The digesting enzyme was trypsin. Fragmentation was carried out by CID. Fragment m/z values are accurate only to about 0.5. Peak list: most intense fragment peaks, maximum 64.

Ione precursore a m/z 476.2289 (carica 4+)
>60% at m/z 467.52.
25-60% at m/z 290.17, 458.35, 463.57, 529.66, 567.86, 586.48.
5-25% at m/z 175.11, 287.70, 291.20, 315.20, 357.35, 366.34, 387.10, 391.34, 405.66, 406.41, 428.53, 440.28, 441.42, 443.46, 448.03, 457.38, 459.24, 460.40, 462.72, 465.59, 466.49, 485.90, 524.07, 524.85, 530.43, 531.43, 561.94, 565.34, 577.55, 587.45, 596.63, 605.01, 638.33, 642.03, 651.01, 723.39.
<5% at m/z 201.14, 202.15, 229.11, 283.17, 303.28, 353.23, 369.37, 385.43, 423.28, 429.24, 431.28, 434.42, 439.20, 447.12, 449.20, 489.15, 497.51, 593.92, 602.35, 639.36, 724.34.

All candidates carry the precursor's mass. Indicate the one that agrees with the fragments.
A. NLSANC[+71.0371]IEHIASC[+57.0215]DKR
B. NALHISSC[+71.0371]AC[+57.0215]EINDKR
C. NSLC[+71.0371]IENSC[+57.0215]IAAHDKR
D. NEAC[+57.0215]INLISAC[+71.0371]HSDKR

NSLC[+71.0371]IENSC[+57.0215]IAAHDKR, candidate C. The b and y ion matches total 5 for A, 8 for B, 16 for C and 7 for D.

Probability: 90%
Assigned peaks: 175.11 -> y1, 202.15 -> b2, 303.28 -> y2, 315.20 -> b3, 391.34 -> y10^3, 485.90 -> y8^2, 489.15 -> b4, 529.66 -> y9^2, 567.86 -> y14^3, 586.48 -> y10^2, 602.35 -> b5, 651.01 -> y11^2